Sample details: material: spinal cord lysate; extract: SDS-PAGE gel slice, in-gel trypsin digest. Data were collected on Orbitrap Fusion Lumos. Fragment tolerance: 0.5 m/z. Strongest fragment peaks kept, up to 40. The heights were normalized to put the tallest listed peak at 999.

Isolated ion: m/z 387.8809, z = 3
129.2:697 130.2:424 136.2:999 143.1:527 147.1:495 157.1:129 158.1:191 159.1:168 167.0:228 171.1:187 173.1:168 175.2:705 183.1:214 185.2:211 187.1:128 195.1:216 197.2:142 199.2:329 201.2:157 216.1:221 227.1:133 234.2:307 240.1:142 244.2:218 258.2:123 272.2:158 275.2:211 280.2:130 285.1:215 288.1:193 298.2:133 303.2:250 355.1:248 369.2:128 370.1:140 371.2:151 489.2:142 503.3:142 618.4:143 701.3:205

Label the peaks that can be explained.
a2 143.1
y1-H2O 157.1
y1-NH3 158.1
b2 171.1
y1 175.2
b4 2+ 199.2
y2 303.2
y4 503.3
y5 618.4

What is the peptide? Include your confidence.
  AVLLM[Oxidation]DAEKR (prob. 99%)

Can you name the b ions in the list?
b2 and b4.

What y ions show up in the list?
y1, y2, y4 and y5.

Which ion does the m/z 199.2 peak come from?
The identity of the m/z 199.2 peak is b4 2+: the first 4 residues (AVLL), charge 2+.